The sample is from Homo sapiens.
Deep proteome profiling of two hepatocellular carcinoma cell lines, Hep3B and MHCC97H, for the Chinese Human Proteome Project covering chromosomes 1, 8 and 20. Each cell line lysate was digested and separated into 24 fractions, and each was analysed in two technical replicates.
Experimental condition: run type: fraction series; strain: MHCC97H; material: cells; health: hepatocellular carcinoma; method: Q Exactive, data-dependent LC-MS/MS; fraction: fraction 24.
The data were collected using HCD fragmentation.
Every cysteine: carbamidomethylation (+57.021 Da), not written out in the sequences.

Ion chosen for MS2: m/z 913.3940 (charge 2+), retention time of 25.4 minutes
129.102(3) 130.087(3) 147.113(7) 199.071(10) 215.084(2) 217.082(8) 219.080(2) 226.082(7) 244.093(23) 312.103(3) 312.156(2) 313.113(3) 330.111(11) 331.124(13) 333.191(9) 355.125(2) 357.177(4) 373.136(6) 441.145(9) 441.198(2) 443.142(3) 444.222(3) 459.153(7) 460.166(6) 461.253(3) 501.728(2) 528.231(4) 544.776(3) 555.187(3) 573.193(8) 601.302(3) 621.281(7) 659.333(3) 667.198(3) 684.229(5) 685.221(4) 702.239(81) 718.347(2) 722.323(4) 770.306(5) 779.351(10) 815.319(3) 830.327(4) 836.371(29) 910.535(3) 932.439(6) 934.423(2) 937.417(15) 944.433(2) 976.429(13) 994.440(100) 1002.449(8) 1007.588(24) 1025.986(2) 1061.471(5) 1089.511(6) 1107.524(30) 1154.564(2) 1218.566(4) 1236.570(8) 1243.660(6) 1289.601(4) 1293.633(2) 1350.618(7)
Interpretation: CVSENEIGTGGTCQWK
Confidence in the match: very strong, 99%
Other contenders: nothing close
Monoisotopic mass: 1824.7771 Da
Precursor mass error: -2.0 ppm
Matched intensity: 75%
Backbone bonds with an ion: 12 of 15
Protein match: Protein transport protein Sec23A (SEC23A, Q15436)
Protein positions: 432-447
Organism: Homo sapiens
Residues whose order the peaks leave open: C1-E4
Identified fragments: 129.102 [y1-H2O], 130.087 [y1-NH3], 147.113 [y1], 199.071 [internal-SE-H2O], 217.082 [internal-SE], 226.082 [internal-EN-H2O], 244.093 [internal-EN], 313.113 [internal-SEN-H2O], 331.124 [internal-SEN], 333.191 [y2], 355.125 [internal-ENE-H2O], 357.177 [internal-NEI], 373.136 [internal-ENE], 444.222 [y3-NH3], 460.166 [internal-SENE], 461.253 [y3], 573.193 [b5-NH3], 621.281 [y4], 702.239 [b6-NH3], 722.323 [y5], 779.351 [y6], 815.319 [b7-NH3], 836.371 [y7], 937.417 [y8], 976.429 [y9-H2O], 994.440 [y9], 1089.511 [y10-H2O], 1107.524 [y10], 1218.566 [y11-H2O], 1236.570 [y11], 1350.618 [y12]